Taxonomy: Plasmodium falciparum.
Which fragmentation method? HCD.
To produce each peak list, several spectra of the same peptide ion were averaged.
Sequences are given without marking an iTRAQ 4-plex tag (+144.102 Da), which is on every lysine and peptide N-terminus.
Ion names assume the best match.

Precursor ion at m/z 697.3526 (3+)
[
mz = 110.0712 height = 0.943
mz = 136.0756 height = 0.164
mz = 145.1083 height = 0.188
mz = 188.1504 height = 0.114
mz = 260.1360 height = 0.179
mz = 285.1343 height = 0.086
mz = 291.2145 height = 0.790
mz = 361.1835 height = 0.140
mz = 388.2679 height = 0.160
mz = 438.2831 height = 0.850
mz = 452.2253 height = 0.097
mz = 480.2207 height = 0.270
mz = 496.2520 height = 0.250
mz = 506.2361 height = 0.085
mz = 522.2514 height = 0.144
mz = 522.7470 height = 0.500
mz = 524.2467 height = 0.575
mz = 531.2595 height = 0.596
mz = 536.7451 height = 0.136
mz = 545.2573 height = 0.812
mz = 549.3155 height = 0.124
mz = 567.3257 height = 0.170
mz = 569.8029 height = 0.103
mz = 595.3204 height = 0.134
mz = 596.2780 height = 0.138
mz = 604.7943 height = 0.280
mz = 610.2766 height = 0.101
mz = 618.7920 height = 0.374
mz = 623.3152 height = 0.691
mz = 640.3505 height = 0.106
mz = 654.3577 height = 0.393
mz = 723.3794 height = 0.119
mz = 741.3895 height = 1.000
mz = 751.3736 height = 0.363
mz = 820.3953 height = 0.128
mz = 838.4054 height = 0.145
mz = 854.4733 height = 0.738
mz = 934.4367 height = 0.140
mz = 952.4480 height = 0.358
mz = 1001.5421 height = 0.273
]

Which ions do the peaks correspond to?
291.2145 y1 | 438.2831 y2 | 567.3257 y3 | 654.3577 y4 | 741.3895 y5 | 854.4733 y6 | 1001.5421 y7 | 569.8029 y8²⁺ | 260.1360 b1 | 361.1835 b2 | 524.2467 b3 | 623.3152 b4 | 751.3736 b5 | 838.4054 b6 | 952.4480 b7 | 545.2573 b8²⁺ | 618.7920 b9²⁺ | 549.3155 y3-H2O | 723.3794 y5-H2O | 506.2361 b3-H2O | 820.3953 b6-H2O | 934.4367 b7-H2O | 536.7451 b8-NH3²⁺ | 610.2766 b9-NH3²⁺ | 496.2520 a3 | 595.3204 a4 | 285.1343 int(HF) | 110.0712 immonium H | 136.0756 immonium Y | 145.1083 tag ion

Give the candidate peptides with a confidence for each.
DTYVQSNHFISSEFK (confidence 99%)

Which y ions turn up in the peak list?
y1, y2, y3, y4, y5, y6, y7 and y8.

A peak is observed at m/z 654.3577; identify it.
Assignment for m/z 654.3577: y4, i.e. the last 4 residues (SEFK), charge 1+.

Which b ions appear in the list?
b1, b2, b3, b4, b5, b6, b7, b8 and b9.